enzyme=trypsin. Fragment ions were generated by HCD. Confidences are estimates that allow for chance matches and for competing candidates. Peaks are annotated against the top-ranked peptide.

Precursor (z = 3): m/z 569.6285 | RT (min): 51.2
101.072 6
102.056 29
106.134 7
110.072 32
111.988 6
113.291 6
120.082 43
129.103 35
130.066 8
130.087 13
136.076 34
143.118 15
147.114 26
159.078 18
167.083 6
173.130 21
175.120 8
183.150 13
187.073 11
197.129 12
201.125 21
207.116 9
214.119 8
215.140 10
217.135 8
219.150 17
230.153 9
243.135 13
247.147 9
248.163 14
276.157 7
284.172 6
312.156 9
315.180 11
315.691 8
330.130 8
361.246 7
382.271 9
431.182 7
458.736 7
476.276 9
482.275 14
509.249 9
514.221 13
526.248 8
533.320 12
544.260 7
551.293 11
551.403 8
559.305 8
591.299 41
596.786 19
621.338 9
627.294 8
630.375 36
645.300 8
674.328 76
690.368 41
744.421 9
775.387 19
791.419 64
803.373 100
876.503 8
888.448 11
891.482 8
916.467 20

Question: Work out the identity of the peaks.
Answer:
mz,ion
102.056,imm. E
120.082,imm. F
129.103,y1-H2O
130.087,y1-NH3
147.114,y1
159.078,b2
173.130,int TV-CO
197.129,int LT-H2O
201.125,int TV
215.140,int LT
230.153,y2-H2O
243.135,int EL
248.163,y2
315.180,b3
330.130,int VDD
361.246,y3
431.182,int TVDD
458.736,b8++
476.276,y4
509.249,b9++
559.305,b5
591.299,y5
674.328,b6
690.368,y6
791.419,y7
803.373,b7
916.467,b8

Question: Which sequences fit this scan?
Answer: SARPFDELTVDDLTK
How sure: 99%
Alternative assignments: n/a

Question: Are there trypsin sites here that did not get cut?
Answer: No.

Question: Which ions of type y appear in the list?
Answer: y1, y2, y3, y4, y5, y6 and y7.

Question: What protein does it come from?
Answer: ATP synthase subunit d, mitochondrial (ATP7, P30902), residues 127 to 141.

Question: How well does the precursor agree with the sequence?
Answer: The error is +6.7 ppm relative to the theoretical m/z of 569.6247.